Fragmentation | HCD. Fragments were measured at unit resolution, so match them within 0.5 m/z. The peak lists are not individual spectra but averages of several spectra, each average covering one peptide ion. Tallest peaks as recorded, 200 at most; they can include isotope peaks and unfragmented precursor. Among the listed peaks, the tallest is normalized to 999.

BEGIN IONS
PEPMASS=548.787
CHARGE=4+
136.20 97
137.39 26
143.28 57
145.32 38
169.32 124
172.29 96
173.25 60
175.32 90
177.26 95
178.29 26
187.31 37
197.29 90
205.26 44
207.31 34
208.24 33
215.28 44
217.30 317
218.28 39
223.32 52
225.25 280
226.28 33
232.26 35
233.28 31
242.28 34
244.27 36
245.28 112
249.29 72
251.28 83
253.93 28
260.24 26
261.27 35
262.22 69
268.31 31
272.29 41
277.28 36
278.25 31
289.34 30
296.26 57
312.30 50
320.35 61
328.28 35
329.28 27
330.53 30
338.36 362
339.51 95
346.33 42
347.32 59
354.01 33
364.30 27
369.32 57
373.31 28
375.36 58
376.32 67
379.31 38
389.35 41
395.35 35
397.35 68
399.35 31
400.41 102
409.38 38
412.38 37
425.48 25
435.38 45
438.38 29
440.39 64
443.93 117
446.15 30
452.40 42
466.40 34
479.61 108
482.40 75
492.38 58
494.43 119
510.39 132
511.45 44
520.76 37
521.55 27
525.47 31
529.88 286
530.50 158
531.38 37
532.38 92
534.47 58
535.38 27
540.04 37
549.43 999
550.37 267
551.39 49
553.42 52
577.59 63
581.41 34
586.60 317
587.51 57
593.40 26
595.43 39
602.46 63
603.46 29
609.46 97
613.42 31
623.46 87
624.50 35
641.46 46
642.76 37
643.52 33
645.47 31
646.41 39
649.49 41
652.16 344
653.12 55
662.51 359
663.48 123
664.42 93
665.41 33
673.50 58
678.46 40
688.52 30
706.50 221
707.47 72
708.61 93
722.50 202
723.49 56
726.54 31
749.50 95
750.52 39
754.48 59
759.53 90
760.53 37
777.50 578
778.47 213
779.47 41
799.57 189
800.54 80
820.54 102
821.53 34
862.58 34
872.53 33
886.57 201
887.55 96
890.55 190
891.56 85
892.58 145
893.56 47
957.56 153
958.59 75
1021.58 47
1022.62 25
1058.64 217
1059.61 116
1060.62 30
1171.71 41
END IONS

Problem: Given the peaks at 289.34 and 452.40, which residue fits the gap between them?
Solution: The two peaks differ by 163.06; this matches tyrosine (Y), residue mass 163.06.

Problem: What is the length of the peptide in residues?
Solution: Residues: 20.

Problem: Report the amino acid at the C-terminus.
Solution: Arginine, written R.

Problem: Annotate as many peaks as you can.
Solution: {"175.32": "y1 +R", "289.34": "y2 +N", "452.40": "y3 +Y", "662.51": "y5 +LP", "799.57": "y6 +H", "400.41": "y6²⁺", "886.57": "y7 +S", "443.93": "y7²⁺", "957.56": "y8 +A", "479.61": "y8²⁺", "1058.64": "y9 +T", "529.88": "y9²⁺", "1171.71": "y10 +I", "586.60": "y10²⁺", "652.16": "y11²⁺ +M", "708.61": "y12²⁺ +I", "225.25": "b2 +SH", "338.36": "b3 +L", "534.47": "b5 +PV", "649.49": "b6 +D", "706.50": "b7 +G", "777.50": "b8 +A", "890.55": "b9 +I", "1021.58": "b10 +M", "272.29": "y2-NH3", "532.38": "y4-NH3", "320.35": "b3-H2O", "759.53": "b8-H2O", "609.46": "b12-H2O²⁺", "197.29": "a2", "749.50": "a8", "136.20": "imm(Y)", "535.38": "b5 isotope", "663.48": "y5 isotope", "707.47": "b7 isotope", "760.53": "b8-H2O isotope", "778.47": "b8 isotope", "800.54": "y6 isotope", "887.55": "y7 isotope", "891.56": "b9 isotope", "958.59": "y8 isotope", "1022.62": "b10 isotope", "1059.61": "y9 isotope"}

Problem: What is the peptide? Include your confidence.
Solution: SHLPVDGAIMITASHLPYNR, confident

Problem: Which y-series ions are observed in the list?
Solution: y1, y2, y3, y5, y6, y7, y8, y9, y10, y11 and y12.